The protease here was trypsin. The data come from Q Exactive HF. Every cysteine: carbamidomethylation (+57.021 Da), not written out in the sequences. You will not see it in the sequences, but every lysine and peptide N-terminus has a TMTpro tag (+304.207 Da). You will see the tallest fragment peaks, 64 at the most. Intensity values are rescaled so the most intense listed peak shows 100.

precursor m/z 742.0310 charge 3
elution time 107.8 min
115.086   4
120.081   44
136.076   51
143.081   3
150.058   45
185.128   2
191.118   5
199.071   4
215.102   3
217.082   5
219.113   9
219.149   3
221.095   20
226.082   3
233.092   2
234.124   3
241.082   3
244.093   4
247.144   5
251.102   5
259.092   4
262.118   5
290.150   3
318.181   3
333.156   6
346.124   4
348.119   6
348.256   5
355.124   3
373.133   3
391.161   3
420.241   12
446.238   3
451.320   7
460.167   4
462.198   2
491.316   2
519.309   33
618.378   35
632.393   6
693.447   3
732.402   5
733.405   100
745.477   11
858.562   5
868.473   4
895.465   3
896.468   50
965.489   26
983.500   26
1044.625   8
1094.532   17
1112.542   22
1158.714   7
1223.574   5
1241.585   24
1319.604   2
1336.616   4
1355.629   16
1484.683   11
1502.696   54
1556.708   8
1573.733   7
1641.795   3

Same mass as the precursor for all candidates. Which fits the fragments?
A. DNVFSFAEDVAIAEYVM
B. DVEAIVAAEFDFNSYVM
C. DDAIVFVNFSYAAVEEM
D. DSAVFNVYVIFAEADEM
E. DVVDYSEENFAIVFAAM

Best fit: E
Matched b and y fragment ions: 3 for A, 3 for B, 2 for C, 2 for D and 13 for E.

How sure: firm
Identified fragments: 115.086 (int. AA-CO), 120.081 (imm F), 136.076 (imm Y), 143.081 (int. AA), 150.058 (y1), 185.128 (int. AI), 191.118 (int. FA-CO), 199.071 (int. SE-H2O), 215.102 (int. VD), 217.082 (int. SE), 219.113 (int. FA), 219.149 (int. VF-CO), 221.095 (y2), 226.082 (int. EN-H2O), 233.092 (int. YS-H2O), 234.124 (int. NF-CO), 241.082 (int. EE-H2O), 244.093 (int. EN), 247.144 (int. VF), 251.102 (int. YS), 259.092 (int. EE), 262.118 (int. NF), 290.150 (int. FAA), 318.181 (int. VFA), 333.156 (int. NFA), 346.124 (int. SEE), 355.124 (int. EEN-H2O), 373.133 (int. EEN), 391.161 (int. ENF), 420.241 (b1), 446.238 (int. NFAI), 460.167 (int. SEEN), 462.198 (int. ENFA), 491.316 (a2), 519.309 (b2), 618.378 (b3), 733.405 (b4), 868.473 (a5), 896.468 (b5), 965.489 (b6-H2O), 983.500 (b6), 1094.532 (b7-H2O), 1112.542 (b7), 1223.574 (b8-H2O), 1241.585 (b8), 1355.629 (b9), 1484.683 (b10-H2O), 1502.696 (b10), 1556.708 (b11-NH3), 1573.733 (b11)